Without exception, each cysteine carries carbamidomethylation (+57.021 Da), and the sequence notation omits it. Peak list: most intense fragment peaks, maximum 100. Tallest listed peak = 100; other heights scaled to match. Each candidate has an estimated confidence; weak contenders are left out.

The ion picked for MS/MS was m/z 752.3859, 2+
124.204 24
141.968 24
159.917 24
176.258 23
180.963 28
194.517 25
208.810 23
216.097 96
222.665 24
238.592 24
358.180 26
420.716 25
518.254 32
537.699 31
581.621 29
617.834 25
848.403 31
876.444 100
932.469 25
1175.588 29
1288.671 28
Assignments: 1288.671 -> y11, 216.097 -> b2 +SQ
Ranking:
* SQAIQTQQTELEK, probability 0.60
Observed mass: 1502.757 Da

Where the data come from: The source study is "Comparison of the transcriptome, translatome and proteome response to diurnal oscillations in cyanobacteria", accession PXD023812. organism=Synechocystis sp. PCC 6803 substr. GT-I. Recorded for this sample: strain: PCC 6803 substrain GT-I; material: cells; medium: BG-11; setting: turbidostat photobioreactor, artificial day-night light regime, 7% CO2. The digestion used trypsin. For these measurements the instrument was Q Exactive HF and fragmentation was done by HCD.